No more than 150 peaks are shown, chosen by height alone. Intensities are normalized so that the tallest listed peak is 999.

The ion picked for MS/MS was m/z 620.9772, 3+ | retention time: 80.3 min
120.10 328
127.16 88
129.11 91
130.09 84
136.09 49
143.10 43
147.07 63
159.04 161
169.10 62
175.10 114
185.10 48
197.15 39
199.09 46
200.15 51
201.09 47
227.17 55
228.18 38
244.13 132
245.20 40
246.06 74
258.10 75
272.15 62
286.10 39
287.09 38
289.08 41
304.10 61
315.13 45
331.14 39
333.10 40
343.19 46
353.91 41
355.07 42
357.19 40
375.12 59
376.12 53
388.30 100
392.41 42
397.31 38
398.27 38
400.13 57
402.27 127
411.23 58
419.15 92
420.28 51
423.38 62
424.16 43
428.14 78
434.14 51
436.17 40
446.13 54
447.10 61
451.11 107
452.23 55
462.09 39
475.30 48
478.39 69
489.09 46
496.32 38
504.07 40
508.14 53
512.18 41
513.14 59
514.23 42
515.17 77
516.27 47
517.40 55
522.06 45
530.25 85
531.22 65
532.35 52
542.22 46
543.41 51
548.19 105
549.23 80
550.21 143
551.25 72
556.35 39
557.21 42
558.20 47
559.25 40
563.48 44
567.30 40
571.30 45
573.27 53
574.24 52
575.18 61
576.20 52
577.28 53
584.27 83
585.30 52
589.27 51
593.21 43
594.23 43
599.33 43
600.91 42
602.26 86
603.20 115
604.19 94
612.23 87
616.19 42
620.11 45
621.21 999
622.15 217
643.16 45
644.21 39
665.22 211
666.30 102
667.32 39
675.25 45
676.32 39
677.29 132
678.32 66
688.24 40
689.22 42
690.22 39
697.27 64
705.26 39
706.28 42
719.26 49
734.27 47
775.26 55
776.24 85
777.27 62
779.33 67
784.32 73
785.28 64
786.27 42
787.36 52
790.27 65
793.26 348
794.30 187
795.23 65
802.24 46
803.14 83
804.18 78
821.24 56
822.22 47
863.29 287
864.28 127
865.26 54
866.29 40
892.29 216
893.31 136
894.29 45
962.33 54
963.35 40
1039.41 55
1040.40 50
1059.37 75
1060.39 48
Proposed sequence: [+57.0215]-TIQDSISPVWEEPFR
Reliability: leaning
Precursor neutral mass: 1859.910 Da
Annotated peaks: 120.10 = F immonium | 863.29 = y(6) | 677.29 = y(5) | 244.13 = a(2) | 864.28 = y(6) iso1 | 175.10 = y(1) | 548.19 = y(4) | 419.15 = y(3) | 602.26 = b(5) | 530.25 = y(8)²⁺ or y(4)-H2O | 515.17 = b(4) | 678.32 = y(5) iso1 | 697.27 = b(6)-H2O | 272.15 = b(2) | 304.10 = y(2)-H2O | 400.13 = b(3) | 962.33 = y(7) | 963.35 = y(7) iso1

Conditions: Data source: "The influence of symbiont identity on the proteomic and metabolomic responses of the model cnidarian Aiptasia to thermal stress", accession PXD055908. Sample from Exaiptasia diaphana. Recorded for this sample: material: host tissue fraction (symbionts removed). Digestion: trypsin. Spectra were recorded on Orbitrap Fusion Lumos using HCD fragmentation. The fragment scans are low resolution (about ±0.5 m/z).